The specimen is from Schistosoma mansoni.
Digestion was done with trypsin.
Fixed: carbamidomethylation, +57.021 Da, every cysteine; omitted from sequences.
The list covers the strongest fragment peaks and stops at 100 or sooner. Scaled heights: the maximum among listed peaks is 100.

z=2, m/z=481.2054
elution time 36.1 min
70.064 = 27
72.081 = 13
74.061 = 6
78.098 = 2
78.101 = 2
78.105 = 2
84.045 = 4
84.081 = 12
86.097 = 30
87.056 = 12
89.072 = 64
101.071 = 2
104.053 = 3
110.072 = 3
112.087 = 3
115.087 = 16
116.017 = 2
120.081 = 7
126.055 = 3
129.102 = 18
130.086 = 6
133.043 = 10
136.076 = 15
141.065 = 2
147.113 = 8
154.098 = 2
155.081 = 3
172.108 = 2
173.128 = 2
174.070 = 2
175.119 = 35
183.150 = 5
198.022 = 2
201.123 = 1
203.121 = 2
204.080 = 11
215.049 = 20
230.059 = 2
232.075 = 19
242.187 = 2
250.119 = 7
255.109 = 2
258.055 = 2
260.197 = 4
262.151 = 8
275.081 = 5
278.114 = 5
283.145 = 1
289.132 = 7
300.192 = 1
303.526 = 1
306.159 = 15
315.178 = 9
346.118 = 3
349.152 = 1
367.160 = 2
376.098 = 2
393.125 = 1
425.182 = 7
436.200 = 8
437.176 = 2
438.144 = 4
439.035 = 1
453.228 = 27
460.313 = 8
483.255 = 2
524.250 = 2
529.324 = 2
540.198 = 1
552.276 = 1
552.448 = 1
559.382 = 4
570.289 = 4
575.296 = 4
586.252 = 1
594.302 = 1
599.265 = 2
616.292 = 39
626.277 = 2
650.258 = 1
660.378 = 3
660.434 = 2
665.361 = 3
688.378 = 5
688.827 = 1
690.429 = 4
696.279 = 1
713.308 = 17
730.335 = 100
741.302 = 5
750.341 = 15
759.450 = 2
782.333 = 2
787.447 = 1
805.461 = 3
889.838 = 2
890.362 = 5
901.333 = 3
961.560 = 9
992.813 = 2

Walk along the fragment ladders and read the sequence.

Precursor neutral mass is 960.396 Da (m/z 481.2054, charge state 2+).

From the C-terminus, the y series, with water plus one proton (19.018) as its origin:
y1 175.119: +156.101 = R
y2 306.159: +131.040 = M
y3 453.228: +147.069 = F
y4 616.292: +163.064 = Y
y5 730.335: +114.043 = N
y6 890.362: +160.027 = C(+57.02)
From the end of the y ladder to the whole peptide (MH+): 71.04 = A

Starting from a proton (1.007), the b series reads from the N-terminus:
b2 232.075: +231.068 = tentatively A + C(+57.02), order unknown
b3 346.118: +114.043 = N

The matched peptide reads ACNYFMR and has a calculated mass of 960.395 Da.

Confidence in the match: 0.99
Assignments: 87.056 (imm. N), 104.053 (imm. M), 112.087 (imm. R-NH3), 120.081 (imm. F), 133.043 (imm. C(cam)), 136.076 (imm. Y), 175.119 (y1), 204.080 (a2), 232.075 (b2), 250.119 (int NY-CO), 275.081 (int CN), 278.114 (int NY), 289.132 (y2-NH3), 306.159 (y2), 346.118 (b3), 425.182 (int NYF), 436.200 (y3-NH3), 437.176 (y6-NH3²⁺), 438.144 (int CNY), 453.228 (y3), 599.265 (y4-NH3), 616.292 (y4), 713.308 (y5-NH3), 730.335 (y5), 890.362 (y6)